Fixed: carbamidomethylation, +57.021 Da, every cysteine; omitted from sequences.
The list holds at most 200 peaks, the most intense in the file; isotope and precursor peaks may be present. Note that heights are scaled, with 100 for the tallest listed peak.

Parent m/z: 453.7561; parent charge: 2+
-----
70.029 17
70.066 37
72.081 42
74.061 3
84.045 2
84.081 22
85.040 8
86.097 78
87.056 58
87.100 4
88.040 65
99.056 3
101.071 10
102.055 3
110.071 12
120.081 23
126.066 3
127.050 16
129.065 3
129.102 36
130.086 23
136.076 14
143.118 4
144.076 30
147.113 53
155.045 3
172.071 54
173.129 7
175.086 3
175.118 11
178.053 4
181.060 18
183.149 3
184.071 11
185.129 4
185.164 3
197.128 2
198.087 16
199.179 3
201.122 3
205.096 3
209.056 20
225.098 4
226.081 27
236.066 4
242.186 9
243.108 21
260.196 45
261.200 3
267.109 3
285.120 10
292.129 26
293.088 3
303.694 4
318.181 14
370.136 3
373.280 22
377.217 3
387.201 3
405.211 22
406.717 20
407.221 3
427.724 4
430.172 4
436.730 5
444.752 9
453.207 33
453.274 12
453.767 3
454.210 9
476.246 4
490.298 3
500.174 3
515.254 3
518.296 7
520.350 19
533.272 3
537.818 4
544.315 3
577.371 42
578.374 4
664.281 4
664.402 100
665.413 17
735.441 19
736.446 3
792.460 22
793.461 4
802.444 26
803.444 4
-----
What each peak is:
ion	m/z
imm. K-NH3	84.081
imm. L/I	86.097
a1	87.056
imm. L/I M+1	87.100
int(GA-CO)	101.071
imm. F	120.081
int(GA)	129.065
y1-H2O	129.102
y1-NH3	130.086
a2	144.076
y1	147.113
b2-NH3	155.045
b2	172.071
int(GF)	205.096
b3-H2O	225.098
b3-NH3	226.081
y2-H2O	242.186
b3	243.108
y2	260.196
y2 M+1	261.200
int(SGF)	292.129
int(GFL)	318.181
b5-NH3	370.136
y3	373.280
int(SGFL)	405.211
prec-H2O++	444.752
y4	520.350
y5	577.371
y5 M+1	578.374
y6	664.402
y7	735.441
y7 M+1	736.446
y8	792.460
y8 M+1	793.461
Rank 1: NGASGFLLK (almost certain)
Modified residues: none; Calculated monoisotopic mass: 905.4971 Da; Error: +0.6 ppm; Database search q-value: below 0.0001; Organism: Amycolatopsis mediterranei; Neutral mass: 905.498 Da; Order taken from the database: none

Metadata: Taxon: Amycolatopsis mediterranei S699. Sample conditions: material: cells. Protein digestion was performed with trypsin. Data acquired on Q Exactive.